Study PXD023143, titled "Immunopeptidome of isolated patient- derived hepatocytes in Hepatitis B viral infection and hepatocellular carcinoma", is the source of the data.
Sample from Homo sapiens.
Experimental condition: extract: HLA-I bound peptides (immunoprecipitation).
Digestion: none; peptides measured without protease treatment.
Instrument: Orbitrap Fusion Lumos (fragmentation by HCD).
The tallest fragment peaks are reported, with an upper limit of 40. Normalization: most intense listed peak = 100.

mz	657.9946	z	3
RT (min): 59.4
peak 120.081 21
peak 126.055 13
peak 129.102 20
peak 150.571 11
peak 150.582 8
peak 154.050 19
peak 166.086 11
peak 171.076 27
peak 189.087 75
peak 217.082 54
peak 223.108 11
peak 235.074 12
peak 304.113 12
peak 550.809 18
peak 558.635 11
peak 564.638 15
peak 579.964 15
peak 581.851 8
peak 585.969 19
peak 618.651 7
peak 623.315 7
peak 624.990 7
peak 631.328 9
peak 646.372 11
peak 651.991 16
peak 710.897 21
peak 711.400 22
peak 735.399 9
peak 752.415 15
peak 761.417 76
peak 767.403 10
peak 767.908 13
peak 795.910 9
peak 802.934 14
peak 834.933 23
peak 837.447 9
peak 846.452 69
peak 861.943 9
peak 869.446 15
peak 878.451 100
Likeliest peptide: SESM(ox)TEETLKRAKEIGF, confident, 99%
Mods: oxidation on M4 | Molecular formula: C83H138N22O31S | Calculated mass: 1970.9619 Da | Error: +0.0 ppm | Backbone bonds with an ion: 8 of 16 | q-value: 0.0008 | Protein: Carbamoyl-phosphate synthase [ammonia], mitochondrial (CPS1, P31327) | Neutral mass: 1970.962 Da
What each peak is:
| m/z | ion |
|---|---|
| 878.451 | y(15)++ |
| 761.417 | y(13)++ |
| 189.087 | a(2) |
| 846.452 | y(15)-CH4SO++ |
| 217.082 | b(2) |
| 834.933 | y(14)++ |
| 711.400 | y(12)++ iso1 |
| 710.897 | y(12)++ |
| 120.081 | immonium F |
| 585.969 | y(15)+++ |
| 651.991 | p-H2O+++ |
| 752.415 | y(13)-H2O++ |
| 869.446 | y(15)-H2O++ |
| 802.934 | y(14)-CH4SO++ |
| 304.113 | b(3) |
| 235.074 | SM(ox) internal |
| 166.086 | y(1) |
| 646.372 | y(11)++ |
| 223.108 | y(2) |
| 581.851 | y(10)++ |